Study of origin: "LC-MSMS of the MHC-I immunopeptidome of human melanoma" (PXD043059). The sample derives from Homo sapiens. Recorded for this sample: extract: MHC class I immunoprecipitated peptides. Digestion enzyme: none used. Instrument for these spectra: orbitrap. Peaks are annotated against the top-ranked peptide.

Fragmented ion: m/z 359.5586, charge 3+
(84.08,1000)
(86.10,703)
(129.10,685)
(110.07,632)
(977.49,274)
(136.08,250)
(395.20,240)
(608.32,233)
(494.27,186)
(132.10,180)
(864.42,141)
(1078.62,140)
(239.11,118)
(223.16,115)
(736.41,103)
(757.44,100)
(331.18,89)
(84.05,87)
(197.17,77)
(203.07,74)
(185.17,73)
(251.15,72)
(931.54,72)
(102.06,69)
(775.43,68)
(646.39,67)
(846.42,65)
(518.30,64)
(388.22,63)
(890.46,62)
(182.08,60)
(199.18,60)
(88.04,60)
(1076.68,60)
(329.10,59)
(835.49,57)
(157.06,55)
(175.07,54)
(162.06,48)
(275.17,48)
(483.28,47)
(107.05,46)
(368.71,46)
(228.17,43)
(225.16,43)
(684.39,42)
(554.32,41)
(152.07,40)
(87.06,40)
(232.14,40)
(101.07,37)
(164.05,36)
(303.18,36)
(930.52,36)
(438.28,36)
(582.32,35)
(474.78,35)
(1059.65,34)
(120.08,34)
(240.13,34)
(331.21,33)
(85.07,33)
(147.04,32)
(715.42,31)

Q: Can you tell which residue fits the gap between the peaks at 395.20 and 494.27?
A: It works out to 99.07, which fits valine (V) (residue mass 99.07).

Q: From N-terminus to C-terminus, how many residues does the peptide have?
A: Its length is 9 residues.

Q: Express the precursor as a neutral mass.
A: The calculation (m/z − 1.00728) × 3 returns 1075.654 Da.

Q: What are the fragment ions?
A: 182.08 (y1); 395.20 (y3); 494.27 (y4); 608.32 (y5); 736.41 (y6); 368.71 (y6²⁺); 835.49 (y7); 474.78 (y8²⁺); 931.54 (y8-NH3); 225.16 (b2-NH3); 84.08 (immonium K-NH3); 86.10 (immonium L/I); 87.06 (immonium N); 136.08 (immonium Y)

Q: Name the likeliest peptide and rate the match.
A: KIVKNVGRY - 99%

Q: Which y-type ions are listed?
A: y1, y3, y4, y5, y6, y7 and y8.